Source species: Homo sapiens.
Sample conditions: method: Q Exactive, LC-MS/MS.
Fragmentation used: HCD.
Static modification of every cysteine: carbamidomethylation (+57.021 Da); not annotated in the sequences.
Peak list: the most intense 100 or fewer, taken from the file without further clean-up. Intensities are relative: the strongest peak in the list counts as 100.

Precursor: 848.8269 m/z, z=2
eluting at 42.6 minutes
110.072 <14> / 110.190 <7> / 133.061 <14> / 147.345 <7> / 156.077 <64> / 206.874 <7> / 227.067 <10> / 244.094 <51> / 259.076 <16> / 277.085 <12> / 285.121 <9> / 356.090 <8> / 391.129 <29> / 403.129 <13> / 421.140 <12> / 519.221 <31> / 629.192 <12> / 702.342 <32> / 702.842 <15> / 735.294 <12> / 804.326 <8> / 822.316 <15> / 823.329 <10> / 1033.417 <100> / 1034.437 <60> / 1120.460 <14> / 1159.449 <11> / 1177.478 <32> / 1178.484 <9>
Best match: DQM(ox)EGSPNSSESFEH
Estimated probability: 0.99
Other possibilities: nothing close
Modified residues: oxidation on M3
Elemental formula: C67H97N19O31S
Calculated mass: 1695.6319 Da
Precursor error: +4.4 ppm
Matched intensity: 67%
Protein match: Protein PRRC2C (PRRC2C, Q9Y520)
Stretches of unproven order: D1-Q2, P7-S9, S10-E11, S12-F13
Peaks accounted for:
1033.42 → y9
156.08 → y1
244.09 → b2
1177.48 → y11
519.22 → y4
391.13 → b3
259.08 → int M(ox)E-H2O
110.07 → imm H
1120.46 → y10
421.14 → int M(ox)EGS
735.29 → y6
277.09 → int M(ox)E
227.07 → b2-NH3
285.12 → y2
1178.48 → y11 isotope
804.33 → y7-H2O